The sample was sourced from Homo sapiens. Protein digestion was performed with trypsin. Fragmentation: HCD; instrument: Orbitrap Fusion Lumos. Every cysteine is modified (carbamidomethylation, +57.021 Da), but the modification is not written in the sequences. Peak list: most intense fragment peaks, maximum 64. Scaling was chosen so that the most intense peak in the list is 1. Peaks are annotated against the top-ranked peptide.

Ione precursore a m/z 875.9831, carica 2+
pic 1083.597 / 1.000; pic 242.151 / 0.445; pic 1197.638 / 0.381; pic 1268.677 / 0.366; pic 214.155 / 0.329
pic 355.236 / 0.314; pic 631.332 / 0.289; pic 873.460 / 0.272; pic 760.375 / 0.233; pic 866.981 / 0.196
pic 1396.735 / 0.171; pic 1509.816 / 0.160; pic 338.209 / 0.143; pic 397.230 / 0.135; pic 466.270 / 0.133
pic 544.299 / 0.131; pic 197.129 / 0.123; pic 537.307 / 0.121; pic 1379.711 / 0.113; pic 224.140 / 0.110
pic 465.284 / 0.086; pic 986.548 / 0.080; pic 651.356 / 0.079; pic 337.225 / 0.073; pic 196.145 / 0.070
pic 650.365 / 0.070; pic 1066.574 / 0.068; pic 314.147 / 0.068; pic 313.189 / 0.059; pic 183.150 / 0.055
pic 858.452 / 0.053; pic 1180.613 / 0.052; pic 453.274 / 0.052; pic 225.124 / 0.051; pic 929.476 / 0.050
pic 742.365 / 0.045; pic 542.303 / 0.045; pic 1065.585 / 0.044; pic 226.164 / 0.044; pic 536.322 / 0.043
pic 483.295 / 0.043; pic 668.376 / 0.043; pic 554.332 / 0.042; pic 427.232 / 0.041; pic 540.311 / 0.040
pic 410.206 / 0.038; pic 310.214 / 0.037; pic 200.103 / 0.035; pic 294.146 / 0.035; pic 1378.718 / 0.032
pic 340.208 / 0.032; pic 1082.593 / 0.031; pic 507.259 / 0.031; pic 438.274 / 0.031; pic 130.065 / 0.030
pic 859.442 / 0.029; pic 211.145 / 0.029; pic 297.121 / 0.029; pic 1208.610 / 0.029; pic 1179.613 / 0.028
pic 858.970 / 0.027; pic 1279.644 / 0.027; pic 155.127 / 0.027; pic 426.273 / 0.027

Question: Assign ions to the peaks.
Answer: 155.127: y1 +K(+8.01) | 226.164: y2 +A | 340.208: y3 +N | 397.230: y4 +G | 544.299: y5 +F | 631.332: y6 +S | 760.375: y7 +E | 873.460: y8 +L | 986.548: y9 +I | 1083.597: y10 +P | 542.303: y10^2+ | 1197.638: y11 +N | 1268.677: y12 +A | 1396.735: y13 +Q | 1509.816: y14 +L | 242.151: b2 +QL | 355.236: b3 +L | 483.295: b4 +Q | 554.332: b5 +A | 668.376: b6 +N | 742.365: y7-H2O | 1065.585: y10-H2O | 1066.574: y10-NH3 | 1180.613: y11-NH3 | 1378.718: y13-H2O | 1379.711: y13-NH3 | 224.140: b2-H2O | 225.124: b2-NH3 | 337.225: b3-H2O | 338.209: b3-NH3 | 465.284: b4-H2O | 466.270: b4-NH3 | 536.322: b5-H2O | 537.307: b5-NH3 | 650.365: b6-H2O | 214.155: a2 | 866.981: p-H2O^2+ | 183.150: PI-CO internal | 200.103: QA internal | 211.145: PI internal | 313.189: LQA internal | 314.147: QAN internal | 426.273: LLQA internal | 427.232: LQAN internal | 438.274: NPIL internal | 453.274: PILE internal

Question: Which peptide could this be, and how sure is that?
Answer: QLLQANPILESFGNAK(+8.01) (0.99)

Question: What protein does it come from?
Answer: Myosin-10 (MYH10, P35580), residues 217 to 232.

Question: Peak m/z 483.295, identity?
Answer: You are looking at b4 at m/z 483.295, which corresponds to the first 4 residues (QLLQ), charge 1+.

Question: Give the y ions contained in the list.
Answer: y1, y2, y3, y4, y5, y6, y7, y8, y9, y10, y11, y12, y13 and y14.